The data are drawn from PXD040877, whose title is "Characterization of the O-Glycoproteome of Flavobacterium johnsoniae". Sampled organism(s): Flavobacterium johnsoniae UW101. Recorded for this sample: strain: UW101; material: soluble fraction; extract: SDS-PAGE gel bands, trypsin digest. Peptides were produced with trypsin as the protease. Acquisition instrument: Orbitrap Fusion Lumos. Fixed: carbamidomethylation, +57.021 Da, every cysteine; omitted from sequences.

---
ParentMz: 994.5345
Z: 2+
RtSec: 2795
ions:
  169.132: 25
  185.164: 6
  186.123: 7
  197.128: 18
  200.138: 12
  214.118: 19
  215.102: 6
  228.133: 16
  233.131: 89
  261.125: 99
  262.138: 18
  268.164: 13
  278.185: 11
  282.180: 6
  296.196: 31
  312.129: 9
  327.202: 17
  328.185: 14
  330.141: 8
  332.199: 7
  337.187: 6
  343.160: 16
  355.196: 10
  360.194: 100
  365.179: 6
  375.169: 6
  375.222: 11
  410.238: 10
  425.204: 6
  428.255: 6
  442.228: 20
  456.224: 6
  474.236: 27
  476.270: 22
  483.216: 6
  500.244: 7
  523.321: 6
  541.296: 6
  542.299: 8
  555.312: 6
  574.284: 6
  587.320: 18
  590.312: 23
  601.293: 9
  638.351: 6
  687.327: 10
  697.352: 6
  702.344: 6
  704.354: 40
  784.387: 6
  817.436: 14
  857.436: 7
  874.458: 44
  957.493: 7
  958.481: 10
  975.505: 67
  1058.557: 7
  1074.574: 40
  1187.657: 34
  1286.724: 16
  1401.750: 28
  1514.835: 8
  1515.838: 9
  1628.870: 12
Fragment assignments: 262.138: y2 +DK | 375.222: y3 +L | 476.270: y4 +T | 590.312: y5 +N | 704.354: y6 +N | 817.436: y7 +L | 874.458: y8 +G | 975.505: y9 +T | 1074.574: y10 +V | 1187.657: y11 +L | 1286.724: y12 +V | 1401.750: y13 +D | 1514.835: y14 +I | 1628.870: y15 +N | 261.125: b2 +M(+15.99)L | 360.194: b3 +V | 474.236: b4 +N | 587.320: b5 +I | 702.344: b6 +D | 687.327: y6-NH3 | 857.436: y8-NH3 | 957.493: y9-H2O | 958.481: y9-NH3 | 197.128: b2-CH4SO | 296.196: b3-CH4SO | 410.238: b4-CH4SO | 456.224: b4-H2O | 523.321: b5-CH4SO | 638.351: b6-CH4SO | 784.387: b7-NH3 | 233.131: a2 | 332.199: a3 | 186.123: VN-CO internal | 200.138: NI-CO internal | 214.118: VN internal | 215.102: DV internal | 228.133: NI internal | 312.129: NNT-H2O internal | 327.202: LVN internal | 328.185: IDV internal | 330.141: NNT internal | 343.160: NID internal | 442.228: VNID internal | 1515.838: y14 13C
Proposed peptide: M(+15.99)LVNIDVLVTGLNNTLDK (prob. 0.99)
Modified residues: oxidation on M1
Monoisotopic mass: 1987.0660 Da
Precursor mass error: -5.8 ppm
Bond coverage: 15 of 17
Protein's organism: Flavobacterium johnsoniae
Order not fixed by the main ion series: M1-L2, D17-K18